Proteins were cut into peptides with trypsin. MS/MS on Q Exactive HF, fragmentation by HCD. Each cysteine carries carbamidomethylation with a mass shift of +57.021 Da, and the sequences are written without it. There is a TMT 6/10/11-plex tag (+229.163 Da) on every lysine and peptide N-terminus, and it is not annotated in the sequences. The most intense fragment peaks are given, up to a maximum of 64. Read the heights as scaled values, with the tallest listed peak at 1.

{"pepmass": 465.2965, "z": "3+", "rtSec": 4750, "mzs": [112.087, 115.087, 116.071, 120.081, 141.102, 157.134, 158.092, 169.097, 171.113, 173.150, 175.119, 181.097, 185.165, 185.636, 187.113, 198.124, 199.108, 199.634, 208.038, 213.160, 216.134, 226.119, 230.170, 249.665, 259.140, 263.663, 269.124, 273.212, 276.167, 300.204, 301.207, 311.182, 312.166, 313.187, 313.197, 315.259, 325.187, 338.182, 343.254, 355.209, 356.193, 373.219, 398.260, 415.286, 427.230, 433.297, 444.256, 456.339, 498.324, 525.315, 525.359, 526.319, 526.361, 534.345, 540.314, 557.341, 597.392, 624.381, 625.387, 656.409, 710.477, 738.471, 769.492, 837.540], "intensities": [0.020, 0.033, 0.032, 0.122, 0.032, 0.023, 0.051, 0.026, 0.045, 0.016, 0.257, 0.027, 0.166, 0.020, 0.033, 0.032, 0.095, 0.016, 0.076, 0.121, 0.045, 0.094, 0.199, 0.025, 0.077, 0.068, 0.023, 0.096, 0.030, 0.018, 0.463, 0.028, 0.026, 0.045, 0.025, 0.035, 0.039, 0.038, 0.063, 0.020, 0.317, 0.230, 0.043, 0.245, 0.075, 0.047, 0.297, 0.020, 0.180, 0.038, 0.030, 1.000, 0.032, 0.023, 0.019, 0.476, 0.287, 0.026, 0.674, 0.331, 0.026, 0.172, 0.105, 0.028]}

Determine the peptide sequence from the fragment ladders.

Precursor m/z 465.2965, charge 3+, neutral mass 1392.868 Da.

Reading from the C-terminal end, the y series starts at water plus a proton (19.018):
y1 175.119: +156.101 = R
y2 276.167: +101.048 = T
y3 373.219: +97.052 = P
y4 444.256: +71.037 = A
y5 557.341: +113.085 = L/I
y6 656.409: +99.068 = V
y7 769.492: +113.083 = L/I
From: last y ion; to: whole peptide (MH+); difference: 624.38 = unidentified residues

b ions in order from the N-terminus, measured from a proton (1.007):
b1 301.207: +300.200 = A with the terminal +229.16
b2 398.260: +97.053 = P
b3 526.319: +128.059 = Q
b4 625.387: +99.068 = V
b5 738.471: +113.084 = L/I
b6 837.540: +99.069 = V

matched_peptide = APQVLVLAPTR; calculated_mass = 1392.866 Da. The masses do not tell L from I, so that choice is not read from the ladders.

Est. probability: 99%
Peak labels: 175.119 y1+; 276.167 y2+; 373.219 y3+; 187.113 y3++; 444.256 y4+; 557.341 y5+; 656.409 y6+; 769.492 y7+; 301.207 b1+; 398.260 b2+; 526.319 b3+; 625.387 b4+; 738.471 b5+; 837.540 b6+; 158.092 y1-NH3+; 259.140 y2-NH3+; 355.209 y3-H2O+; 356.193 y3-NH3+; 427.230 y4-NH3+; 540.314 y5-NH3+; 273.212 a1+; 498.324 a3+; 597.392 a4+; 710.477 a5+; 141.102 AP-CO internal; 169.097 AP internal; 171.113 PT-CO internal; 181.097 PT-H2O internal; 185.165 VL-CO internal; 198.124 PQ-CO internal; 199.108 PT internal; 213.160 VL internal; 226.119 PQ internal; 325.187 PQV internal; 112.087 immonium R-NH3; 230.170 whole tag